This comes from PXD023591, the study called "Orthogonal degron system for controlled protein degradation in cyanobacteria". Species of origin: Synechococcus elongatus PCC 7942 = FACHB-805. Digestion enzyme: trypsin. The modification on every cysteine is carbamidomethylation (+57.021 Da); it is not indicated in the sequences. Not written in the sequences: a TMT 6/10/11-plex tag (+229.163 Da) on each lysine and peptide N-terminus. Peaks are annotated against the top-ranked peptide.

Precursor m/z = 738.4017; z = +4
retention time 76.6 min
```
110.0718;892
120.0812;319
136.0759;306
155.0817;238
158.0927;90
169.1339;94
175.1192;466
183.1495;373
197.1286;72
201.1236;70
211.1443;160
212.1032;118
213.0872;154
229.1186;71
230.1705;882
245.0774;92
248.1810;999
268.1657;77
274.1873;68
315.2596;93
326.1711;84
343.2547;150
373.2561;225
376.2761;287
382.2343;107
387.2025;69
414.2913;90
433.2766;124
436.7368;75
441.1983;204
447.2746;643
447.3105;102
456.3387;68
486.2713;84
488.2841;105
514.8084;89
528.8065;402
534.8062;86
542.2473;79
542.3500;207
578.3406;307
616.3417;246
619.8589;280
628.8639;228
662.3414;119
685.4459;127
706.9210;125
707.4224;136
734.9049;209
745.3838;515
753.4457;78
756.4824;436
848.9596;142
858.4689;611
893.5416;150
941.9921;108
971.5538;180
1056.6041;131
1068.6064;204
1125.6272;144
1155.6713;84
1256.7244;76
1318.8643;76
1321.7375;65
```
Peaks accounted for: 175.1192 [y1], 274.1873 [y2], 373.2561 [y3], 488.2841 [y4], 616.3417 [y5], 745.3838 [y6], 858.4689 [y7], 971.5538 [y8], 1068.6064 [y9], 534.8062 [y9^2], 1125.6272 [y10], 343.2547 [b1], 456.3387 [b2], 685.4459 [b5], 756.4824 [b6], 893.5416 [b7], 447.2746 [b7^2], 1056.6041 [b8], 528.8065 [b8^2], 1155.6713 [b9], 578.3406 [b9^2], 1256.7244 [b10], 628.8639 [b10^2], 734.9049 [b12^2], 848.9596 [b14^2], 941.9921 [b16^2], 158.0927 [y1-NH3], 619.8589 [b10-H2O^2], 315.2596 [a1], 155.0817 [internal GP], 183.1495 [internal PI-CO], 201.1236 [internal VT], 211.1443 [internal PI], 213.0872 [internal PD], 229.1186 [internal DL], 245.0774 [internal DE], 268.1657 [internal GPI], 326.1711 [internal PDL], 441.1983 [internal PDLD], 110.0718 [immonium H], 136.0759 [immonium Y], 230.1705 [tag ion]
Suggested sequence: IIGATAHYVTPDLDEGPIIEQDVVR [secure, 99%]
Chemical formula: C129[13C]4H213N32[15N]O42 | Theoretical neutral mass: 2949.5650 Da | Share of listed intensity explained: 74% | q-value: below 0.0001